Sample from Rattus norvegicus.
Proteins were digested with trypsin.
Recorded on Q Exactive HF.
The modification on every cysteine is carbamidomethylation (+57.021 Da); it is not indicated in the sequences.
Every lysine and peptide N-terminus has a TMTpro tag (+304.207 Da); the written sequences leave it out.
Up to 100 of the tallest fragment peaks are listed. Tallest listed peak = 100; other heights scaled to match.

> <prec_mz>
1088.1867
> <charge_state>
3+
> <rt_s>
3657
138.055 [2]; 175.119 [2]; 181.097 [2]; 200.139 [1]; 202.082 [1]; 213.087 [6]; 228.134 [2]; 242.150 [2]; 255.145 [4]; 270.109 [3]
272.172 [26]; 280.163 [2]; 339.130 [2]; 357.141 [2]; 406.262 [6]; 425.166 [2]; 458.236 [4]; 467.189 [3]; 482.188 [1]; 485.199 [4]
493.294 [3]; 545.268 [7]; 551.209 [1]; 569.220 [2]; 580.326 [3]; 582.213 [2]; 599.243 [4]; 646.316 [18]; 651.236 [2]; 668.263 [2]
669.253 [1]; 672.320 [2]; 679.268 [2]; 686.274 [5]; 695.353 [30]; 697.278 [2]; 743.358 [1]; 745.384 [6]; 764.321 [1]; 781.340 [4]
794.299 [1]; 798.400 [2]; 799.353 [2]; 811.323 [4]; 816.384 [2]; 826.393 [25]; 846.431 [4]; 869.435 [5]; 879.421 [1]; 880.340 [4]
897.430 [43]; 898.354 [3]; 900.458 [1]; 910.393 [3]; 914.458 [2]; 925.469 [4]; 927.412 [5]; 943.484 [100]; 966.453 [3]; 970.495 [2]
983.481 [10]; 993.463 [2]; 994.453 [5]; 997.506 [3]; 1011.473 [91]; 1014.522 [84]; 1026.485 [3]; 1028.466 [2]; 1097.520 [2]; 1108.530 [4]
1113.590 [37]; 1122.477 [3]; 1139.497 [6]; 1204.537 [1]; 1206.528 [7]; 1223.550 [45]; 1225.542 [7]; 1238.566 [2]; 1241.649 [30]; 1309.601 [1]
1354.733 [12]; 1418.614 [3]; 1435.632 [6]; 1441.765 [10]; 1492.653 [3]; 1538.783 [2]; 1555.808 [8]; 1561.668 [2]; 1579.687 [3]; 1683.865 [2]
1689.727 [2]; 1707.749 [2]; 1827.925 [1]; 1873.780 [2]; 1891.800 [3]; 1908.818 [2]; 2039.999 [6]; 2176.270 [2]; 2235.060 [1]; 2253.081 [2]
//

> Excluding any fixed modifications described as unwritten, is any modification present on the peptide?
No, nothing to report.

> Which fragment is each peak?
ion	m/z
y1	175.119
y2	272.172
y4	458.236
y5	545.268
y6	646.316
y7	745.384
y8	846.431
y9	943.484
y10	1014.522
y11	1113.590
y12	1241.649
y13	1354.733
y14	1441.765
y15	1555.808
y16	1683.865
y18	1827.925
y18++	914.458
y20	2039.999
b1	406.262
b2	493.294
b3	580.326
b4	695.353
b5	826.393
b6	897.430
b7	1011.473
b8	1108.530
b9	1223.550
b11	1435.632
b12	1492.653
b13	1579.687
b14	1707.749
b16	1908.818
y2-NH3	255.145
y9-H2O	925.469
y15-NH3	1538.783
y22-NH3	2235.060
b6-H2O	879.421
b7-H2O	993.463
b7-NH3	994.453
b9-NH3	1206.528
b11-NH3	1418.614
b13-H2O	1561.668
b14-H2O	1689.727
b16-NH3	1891.800
a5	798.400
a6	869.435
a7	983.481
internal QV-CO	200.139
internal NS	202.082
internal PD	213.087
internal QV	228.134
internal LQ	242.150
internal PDG	270.109
internal PDGS	357.141
internal PDPD	425.166
internal PDPDG	482.188
internal PDGSQ	485.199
internal PDPDGS	569.220
internal PDGSQN	599.243

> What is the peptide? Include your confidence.
TSSDMANPDPDGSQNSLQVAPTVTSGEPR, probability 99%

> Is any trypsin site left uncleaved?
No.

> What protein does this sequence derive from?
Membrane-associated phosphatidylinositol transfer protein 1 (Pitpnm1, Q5U2N3), residues 632 to 660.

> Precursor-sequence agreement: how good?
The error is +0.1 ppm relative to the theoretical m/z of 1088.1866.